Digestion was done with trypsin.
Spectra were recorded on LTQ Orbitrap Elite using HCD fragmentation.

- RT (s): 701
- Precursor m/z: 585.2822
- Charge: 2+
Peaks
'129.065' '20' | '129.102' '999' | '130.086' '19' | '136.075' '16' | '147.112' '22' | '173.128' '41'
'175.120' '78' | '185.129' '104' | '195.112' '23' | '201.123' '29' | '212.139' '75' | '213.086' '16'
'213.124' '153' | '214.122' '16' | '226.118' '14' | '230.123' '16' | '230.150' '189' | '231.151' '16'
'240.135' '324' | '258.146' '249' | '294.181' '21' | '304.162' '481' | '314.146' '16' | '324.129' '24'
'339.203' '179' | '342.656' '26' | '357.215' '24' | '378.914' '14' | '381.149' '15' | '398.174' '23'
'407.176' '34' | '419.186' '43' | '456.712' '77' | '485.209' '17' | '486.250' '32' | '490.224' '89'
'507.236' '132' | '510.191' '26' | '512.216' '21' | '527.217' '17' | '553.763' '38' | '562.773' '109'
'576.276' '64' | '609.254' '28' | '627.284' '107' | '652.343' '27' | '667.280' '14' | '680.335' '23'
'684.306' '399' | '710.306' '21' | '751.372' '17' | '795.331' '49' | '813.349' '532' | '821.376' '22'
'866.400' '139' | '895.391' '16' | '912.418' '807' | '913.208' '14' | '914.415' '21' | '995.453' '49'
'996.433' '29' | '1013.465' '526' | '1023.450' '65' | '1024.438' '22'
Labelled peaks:
m/z 175.120: y1
m/z 304.162: y2
m/z 419.186: y3
m/z 490.224: y4
m/z 627.284: y5
m/z 314.146: y5++
m/z 684.306: y6
m/z 342.656: y6++
m/z 813.349: y7
m/z 407.176: y7++
m/z 912.418: y8
m/z 456.712: y8++
m/z 1013.465: y9
m/z 507.236: y9++
m/z 258.146: b2
m/z 357.215: b3
m/z 680.335: b6
m/z 751.372: b7
m/z 866.400: b8
m/z 667.280: y6-NH3
m/z 795.331: y7-H2O
m/z 398.174: y7-H2O++
m/z 895.391: y8-NH3
m/z 996.433: y9-NH3
m/z 240.135: b2-H2O
m/z 339.203: b3-H2O
m/z 129.102: a1
m/z 230.150: a2
m/z 652.343: a6
m/z 576.276: parent-H2O++
m/z 173.128: int. TV-CO
m/z 201.123: int. TV
m/z 324.129: int. EGH
m/z 381.149: int. GHAD
Top candidate: [Carbamidomethyl]-VTVEGHADER [likely]
Neutral mass: 1168.550 Da